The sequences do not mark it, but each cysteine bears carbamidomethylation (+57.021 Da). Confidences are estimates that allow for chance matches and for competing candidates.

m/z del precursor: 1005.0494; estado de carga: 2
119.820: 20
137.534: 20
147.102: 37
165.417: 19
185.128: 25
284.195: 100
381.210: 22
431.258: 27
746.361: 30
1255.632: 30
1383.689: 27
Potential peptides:
- IAVITQGADPVVVAEDGQVK (strong)
PTMs: none
Elemental formula: C88H149N23O30
Explained intensity: 67%
Cleavages seen: 6 of 19
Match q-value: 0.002
Residues whose order the peaks leave open: I1-A2, I4-Q6, G7-A8, D9-V13, A14-D16, G17-K20
Peak identities: [(185.128, "b2"), (284.195, "b3"), (431.258, "y4"), (746.361, "y7"), (1255.632, "y12"), (1383.689, "y14")]

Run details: In terms of species, the sample is from Oryza sativa. Experimental condition: material: etiolated seedlings; treatment: ethylene; dose: 10 μL/L; time: 8 h ethylene, 2-day-old seedlings; extract: GFP-Trap immunoprecipitation. Enzymatic digestion was performed using trypsin. Instrument: Q Exactive.